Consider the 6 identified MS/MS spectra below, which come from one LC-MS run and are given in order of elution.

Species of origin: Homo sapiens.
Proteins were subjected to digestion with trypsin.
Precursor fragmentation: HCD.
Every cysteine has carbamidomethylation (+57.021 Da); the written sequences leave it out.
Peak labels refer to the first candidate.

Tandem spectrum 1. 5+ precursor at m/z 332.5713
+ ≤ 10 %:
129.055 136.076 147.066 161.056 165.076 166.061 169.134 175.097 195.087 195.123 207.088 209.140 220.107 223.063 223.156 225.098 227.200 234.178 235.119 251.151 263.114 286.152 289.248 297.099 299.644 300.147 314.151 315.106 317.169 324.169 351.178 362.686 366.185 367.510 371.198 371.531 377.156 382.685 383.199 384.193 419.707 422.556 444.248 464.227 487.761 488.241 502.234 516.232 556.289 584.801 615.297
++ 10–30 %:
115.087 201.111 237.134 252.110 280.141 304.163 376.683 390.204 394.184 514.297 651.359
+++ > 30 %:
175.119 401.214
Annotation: 401.214 y3; 175.119 y1; 201.111 y3++; 237.134 int(HV); 514.297 y4; 304.163 y2; 115.087 a1; 252.110 int(HN); 280.141 b2; 651.359 y5; 394.184 b3; 390.204 y10+++; 225.098 int(HS); 209.140 int(HV-CO); 487.761 y8++; 377.156 b3-NH3; 384.193 y3-NH3; 223.156 int(HL-CO); 195.087 int(GH); 584.801 y10++; 207.088 int(HS-H2O); 422.556 y11+++; 366.185 a3; 324.169 int(SHV); 286.152 y2-H2O; 516.232 int(PGHSH); 615.297 int(PGHSHV); 383.199 y3-H2O; 444.248 y7++; 556.289 y9++; 371.198 y9+++; 251.151 int(HL)
Putative peptide: [Carbamyl]-VHNPGHSHVHLPER, probability 99%
Modifications: carbamylation on the N-terminus; Precursor error: +0.9 ppm; Share of listed intensity explained: 72%; Protein's organism: Homo sapiens

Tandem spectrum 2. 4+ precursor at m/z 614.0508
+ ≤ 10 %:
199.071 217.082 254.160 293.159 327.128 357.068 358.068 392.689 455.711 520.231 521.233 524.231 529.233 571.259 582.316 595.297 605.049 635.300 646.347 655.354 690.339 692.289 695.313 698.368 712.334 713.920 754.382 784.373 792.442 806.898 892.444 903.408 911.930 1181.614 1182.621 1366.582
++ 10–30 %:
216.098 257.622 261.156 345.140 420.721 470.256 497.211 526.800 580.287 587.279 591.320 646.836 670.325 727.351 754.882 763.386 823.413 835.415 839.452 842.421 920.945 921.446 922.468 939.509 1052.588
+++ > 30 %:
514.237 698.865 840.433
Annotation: 840.433 y8; 514.237 b4; 698.865 y13++; 591.320 y11++; 470.256 y9++; 261.156 y2; 670.325 b6; 921.446 y19++ M+1; 580.287 int(PRPGGN[Deamidated]); 420.721 y8++; 763.386 y14++; 257.622 b4++; 823.413 y8-NH3; 587.279 y6; 939.509 y9; 920.945 y19++; 497.211 b4-NH3; 216.098 int(SQ); 526.800 y10++; 1052.588 y10; 922.468 y9-NH3; 646.836 y12-NH3++; 754.882 y14-NH3++; 835.415 y16++; 345.140 int(ESQ); 727.351 b7; 784.373 b8; 911.930 y19-H2O++; 217.082 int(SE); 806.898 y15++; 582.316 y11-H2O++; 754.382 y14-H2O++; 392.689 b8++; 646.347 y12-H2O++; 529.233 b11++; 520.231 b11-H2O++; 254.160 int(PR); 199.071 int(SE-H2O); 455.711 b10-H2O++; 655.354 y12++; 892.444 y18++; 595.297 y18+++
Putative peptide: QRNDVGGGGSESQELVPRPGGN[Deamidated]NK, probability 90%; alternatively QRNDVGGGGSESQELVPRPGGNN[Deamidated]K, probability 5%
Modifications: deamidation on N22; Precursor error: +2.0 ppm; Share of listed intensity explained: 84%; Protein's organism: Homo sapiens

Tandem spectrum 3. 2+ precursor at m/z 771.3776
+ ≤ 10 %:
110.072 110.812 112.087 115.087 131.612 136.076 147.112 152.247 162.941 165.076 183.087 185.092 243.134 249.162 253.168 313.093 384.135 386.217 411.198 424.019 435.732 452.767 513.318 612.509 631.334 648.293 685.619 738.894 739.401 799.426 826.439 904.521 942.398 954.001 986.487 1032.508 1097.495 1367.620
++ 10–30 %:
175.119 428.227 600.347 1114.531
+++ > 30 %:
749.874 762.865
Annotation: 762.865 precursor-NH3++; 428.227 b3; 600.347 y5; 1114.531 y9; 175.119 y1; 826.439 y7; 411.198 b3-NH3; 513.318 y4; 986.487 y8; 1367.620 b11; 112.087 Imm-R-NH3; 942.398 b7; 1097.495 y9-NH3; 185.092 int(SP)
Putative peptide: [Carbamyl]-RLDQCPESPLQR, probability 99%
Modifications: carbamylation on the N-terminus; Precursor error: -0.6 ppm; Share of listed intensity explained: 63%; Protein's organism: Homo sapiens

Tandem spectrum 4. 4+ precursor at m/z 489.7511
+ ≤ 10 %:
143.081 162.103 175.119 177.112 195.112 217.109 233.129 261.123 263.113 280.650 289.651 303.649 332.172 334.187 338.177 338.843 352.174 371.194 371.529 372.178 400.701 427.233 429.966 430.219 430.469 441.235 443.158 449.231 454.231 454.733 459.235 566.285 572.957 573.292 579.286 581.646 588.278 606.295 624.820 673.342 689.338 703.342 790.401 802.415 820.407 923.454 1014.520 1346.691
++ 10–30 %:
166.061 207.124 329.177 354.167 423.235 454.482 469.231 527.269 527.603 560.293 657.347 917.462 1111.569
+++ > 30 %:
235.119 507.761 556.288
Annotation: 235.119 int(PH); 556.288 y9++; 507.761 y8++; 657.347 y5; 207.124 int(PH-CO); 1111.569 y9; 469.231 int(PHPH); 917.462 y7; 423.235 y3; 527.603 y13+++ M+1; 329.177 y5++; 560.293 y4; 527.269 y13+++; 454.482 y15++++ M+1; 1014.520 y8; 371.529 y9+++ M+1; 371.194 y9+++; 673.342 y11++; 454.733 y15++++ M+2; 459.235 y7++; 703.342 int(PHPHPH); 454.231 y15++++; 790.401 y13++; 449.231 y11+++; 430.219 y14++++ M+1; 332.172 int(PHP); 195.112 int(PP); 233.129 int(PY-CO); 280.650 y4++; 820.407 y6; 430.469 y14++++ M+2; 175.119 y1; 566.285 int(PHPHP); 429.966 y14++++; 573.292 y14+++ M+1; 261.123 int(PY); 372.178 int(HPH); 143.081 b1; 572.957 y14+++; 689.338 int(PHPPPY); 338.843 y8+++; 624.820 y10++
Putative peptide: [Carbamyl]-VPHPHPHPPPYPHFTR, probability 99%
Modifications: carbamylation on the N-terminus; Precursor error: +2.5 ppm; Share of listed intensity explained: 82%; Protein's organism: Homo sapiens

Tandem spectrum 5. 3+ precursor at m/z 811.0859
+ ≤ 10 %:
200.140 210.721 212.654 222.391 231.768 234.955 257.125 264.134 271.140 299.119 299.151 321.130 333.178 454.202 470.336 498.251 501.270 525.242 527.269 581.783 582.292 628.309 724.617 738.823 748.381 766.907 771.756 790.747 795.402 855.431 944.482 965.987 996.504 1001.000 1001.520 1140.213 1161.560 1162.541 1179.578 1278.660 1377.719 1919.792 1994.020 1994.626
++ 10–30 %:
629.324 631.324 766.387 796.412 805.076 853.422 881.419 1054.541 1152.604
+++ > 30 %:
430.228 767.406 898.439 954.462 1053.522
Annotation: 898.439 b7; 430.228 y4; 1053.522 y10; 954.462 y9; 767.406 y15++ M+1; 881.419 b7-NH3; 1152.604 y11; 766.387 y7; 805.076 precursor-NH3+++; 853.422 y8; 631.324 b11-NH3++; 629.324 y6; 527.269 y10++; 501.270 y5; 1278.660 b11; 766.907 y15++; 498.251 b8++; 333.178 y3; 1161.560 b10-H2O; 1162.541 b10-NH3; 1179.578 b10; 1377.719 b12; 581.783 b10-NH3++; 1001.000 b18++; 748.381 y7-H2O; 454.202 int(TSHQ); 271.140 b2
Putative peptide: [Carbamyl]-NILDRQDPPSVVVTSHQAPGEK as its M+1 isotope, probability 90%
Modifications: carbamylation on the N-terminus; Share of listed intensity explained: 70%; Protein's organism: Homo sapiens

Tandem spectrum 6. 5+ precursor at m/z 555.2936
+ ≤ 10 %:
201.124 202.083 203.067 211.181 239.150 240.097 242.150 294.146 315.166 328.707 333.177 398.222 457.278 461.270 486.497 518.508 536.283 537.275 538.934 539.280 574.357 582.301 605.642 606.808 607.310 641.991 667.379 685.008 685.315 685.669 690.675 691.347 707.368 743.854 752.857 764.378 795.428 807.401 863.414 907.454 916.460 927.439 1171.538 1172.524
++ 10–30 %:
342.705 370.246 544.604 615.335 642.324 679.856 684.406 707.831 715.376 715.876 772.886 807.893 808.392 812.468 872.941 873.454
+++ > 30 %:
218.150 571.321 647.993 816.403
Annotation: 816.403 y15++; 571.321 b5; 218.150 y2; 684.406 b6; 715.876 y13++ M+1; 544.604 y15+++; 772.886 y14++; 715.376 y13++; 808.392 y15-NH3++ M+1; 807.893 y15-NH3++; 370.246 b3; 615.335 y11++; 679.856 y12++; 872.941 y16++; 342.705 b6++; 812.468 b7; 315.166 y3-H2O; 333.177 y3; 201.124 y2-NH3; 667.379 b6-NH3; 764.378 y14-NH3++; 582.301 y16+++; 916.460 y17++; 398.222 b7-NH3++; 242.150 int(QI); 707.368 b13++; 574.357 y5; 807.401 y15-H2O++; 461.270 y4; 907.454 y17-H2O++; 203.067 int(SD); 795.428 b7-NH3; 239.150 b2-H2O; 202.083 int(SN); 457.278 b4
Putative peptide: KQISNLQQSISDAEQRGENALKDAK as its M+1 isotope, probability 90%
Modifications: none; Share of listed intensity explained: 72%; Protein's organism: Homo sapiens